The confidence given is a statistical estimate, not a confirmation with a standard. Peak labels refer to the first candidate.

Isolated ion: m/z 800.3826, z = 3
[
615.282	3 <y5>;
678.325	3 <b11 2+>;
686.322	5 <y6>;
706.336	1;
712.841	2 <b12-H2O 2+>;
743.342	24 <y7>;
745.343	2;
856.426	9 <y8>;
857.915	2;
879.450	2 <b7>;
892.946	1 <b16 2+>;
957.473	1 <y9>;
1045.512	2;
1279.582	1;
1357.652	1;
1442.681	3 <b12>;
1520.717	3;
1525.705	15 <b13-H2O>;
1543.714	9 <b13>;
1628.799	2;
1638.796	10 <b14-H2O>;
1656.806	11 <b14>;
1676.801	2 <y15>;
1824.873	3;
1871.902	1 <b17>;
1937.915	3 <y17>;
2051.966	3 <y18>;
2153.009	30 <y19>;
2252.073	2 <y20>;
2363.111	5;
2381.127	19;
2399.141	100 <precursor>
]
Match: FVTNNFRPYSESTIGASFM(ox)SK
Estimated confidence: 99%
Other possibilities: none found
Modifications: oxidation on M19
Formula: C107H159N27O34S
Intensity explained: 85%
Bonds covered: 13 of 20
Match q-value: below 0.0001
Neutral mass: 2398.126 Da
Residues whose order the peaks leave open: N5-F6, P8-E11, F18-K21

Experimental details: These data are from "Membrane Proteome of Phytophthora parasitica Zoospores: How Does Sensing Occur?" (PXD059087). Sample: Phytophthora nicotianae. Recorded for this sample: material: zoospore flagella membrane fraction; time: zoospore stage; medium: V8 liquid medium, then 2% water agar for 7 days, zoospores released in water; extract: membrane-enriched (Mem-PER), SDS-PAGE gel band in-gel tryptic digest. Digestion of the proteins employed trypsin. Mass spectrometer used: timsTOF Pro.